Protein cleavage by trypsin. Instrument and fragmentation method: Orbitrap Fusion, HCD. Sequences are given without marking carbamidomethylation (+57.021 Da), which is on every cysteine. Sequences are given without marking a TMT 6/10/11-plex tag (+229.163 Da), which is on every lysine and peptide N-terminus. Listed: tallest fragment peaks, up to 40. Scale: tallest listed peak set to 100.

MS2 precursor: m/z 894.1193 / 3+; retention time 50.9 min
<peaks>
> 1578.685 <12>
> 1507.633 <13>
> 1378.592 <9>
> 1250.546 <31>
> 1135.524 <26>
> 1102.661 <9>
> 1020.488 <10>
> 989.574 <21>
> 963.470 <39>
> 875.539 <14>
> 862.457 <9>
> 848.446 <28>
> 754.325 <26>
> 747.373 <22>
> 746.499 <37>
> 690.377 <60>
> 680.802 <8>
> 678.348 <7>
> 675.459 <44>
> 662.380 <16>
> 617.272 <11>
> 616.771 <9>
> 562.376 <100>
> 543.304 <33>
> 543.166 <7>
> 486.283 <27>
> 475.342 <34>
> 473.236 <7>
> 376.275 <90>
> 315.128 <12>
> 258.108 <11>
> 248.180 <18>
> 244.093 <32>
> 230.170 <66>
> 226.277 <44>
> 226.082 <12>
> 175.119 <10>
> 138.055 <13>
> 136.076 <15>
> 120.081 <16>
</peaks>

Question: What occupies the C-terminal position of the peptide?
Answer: The residue is lysine (K).

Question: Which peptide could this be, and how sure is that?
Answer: AGGAGFGTDGDDQEAINEAISVK - 99%

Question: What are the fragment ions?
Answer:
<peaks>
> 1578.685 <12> b15
> 1507.633 <13> b14
> 1378.592 <9> b13
> 1250.546 <31> b12
> 1135.524 <26> b11
> 1102.661 <9> y8
> 1020.488 <10> b10
> 989.574 <21> y7
> 963.470 <39> b9
> 875.539 <14> y6
> 862.457 <9> ?
> 848.446 <28> b8
> 754.325 <26> ?
> 747.373 <22> ?
> 746.499 <37> y5
> 690.377 <60> b6
> 680.802 <8> ?
> 678.348 <7> ?
> 675.459 <44> y4
> 662.380 <16> a6
> 617.272 <11> ?
> 616.771 <9> ?
> 562.376 <100> y3
> 543.304 <33> b5
> 543.166 <7> ?
> 486.283 <27> b4
> 475.342 <34> y2
> 473.236 <7> ?
> 376.275 <90> y1
> 315.128 <12> internal NEA
> 258.108 <11> internal QE
> 248.180 <18> ?
> 244.093 <32> internal DQ
> 230.170 <66> intact tag
> 226.277 <44> ?
> 226.082 <12> ?
> 175.119 <10> ?
> 138.055 <13> ?
> 136.076 <15> ?
> 120.081 <16> imm. F
</peaks>

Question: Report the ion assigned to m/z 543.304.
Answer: m/z 543.304 is due to b5, that is, the first 5 residues (AGGAG), charge 1+.